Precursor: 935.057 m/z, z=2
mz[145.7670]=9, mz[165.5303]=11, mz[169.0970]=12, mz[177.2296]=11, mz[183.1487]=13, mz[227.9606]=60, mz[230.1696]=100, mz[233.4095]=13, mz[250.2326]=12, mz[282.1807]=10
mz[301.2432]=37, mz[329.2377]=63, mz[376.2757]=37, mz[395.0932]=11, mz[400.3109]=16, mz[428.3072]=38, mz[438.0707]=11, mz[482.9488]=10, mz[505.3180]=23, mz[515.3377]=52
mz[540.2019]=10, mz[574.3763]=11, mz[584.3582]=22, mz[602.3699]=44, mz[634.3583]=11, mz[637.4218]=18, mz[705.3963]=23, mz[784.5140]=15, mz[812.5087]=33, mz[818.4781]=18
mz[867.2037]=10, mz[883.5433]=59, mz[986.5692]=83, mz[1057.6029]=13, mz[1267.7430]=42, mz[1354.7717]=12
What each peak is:
* 376.2757 = y1 +K[TMT6plex]
* 505.3180 = y2 +E
* 634.3583 = y3 +E
* 705.3963 = y4 +A
* 818.4781 = y5 +I
* 986.5692 = y7 +PA
* 1057.6029 = y8 +A
* 1267.7430 = y10 +PL
* 1354.7717 = y11 +S
* 329.2377 = b1 +[TMT6plex]-V
* 428.3072 = b2 +V
* 515.3377 = b3 +S
* 602.3699 = b4 +S
* 812.5087 = b6 +PL
* 883.5433 = b7 +A
* 584.3582 = b4-18
* 301.2432 = a1
* 400.3109 = a2
* 574.3763 = a4
* 784.5140 = a6
* 169.0970 = int. AP
* 282.1807 = int. PLA
* 230.1696 = intact tag
ID: [TMT6plex]-VVSSPLAPAIAEEK[TMT6plex]
Assignment confidence: 99%
Other candidates: none found
Formula: C79[13C]8H147N17[15N]2O25; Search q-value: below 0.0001; From protein: RE18076p (Dmel\CG12011, Q8SZ38); Species: Drosophila melanogaster; Observed mass: 1868.099 Da; Order not fixed by the main ion series: P5-L6, P8-A9

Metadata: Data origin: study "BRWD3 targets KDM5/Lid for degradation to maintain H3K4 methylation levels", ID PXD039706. The biological material was derived from Drosophila melanogaster. The sample: material: embryos; time: 18-24 h after egg laying; extract: anti-HA immunoprecipitation; mixed conditions: BRWD3-HA IP and Oregon-R control IP, 3 replicates each. The protease here was trypsin. The instrument in this experiment was Orbitrap Fusion; ions were fragmented by HCD.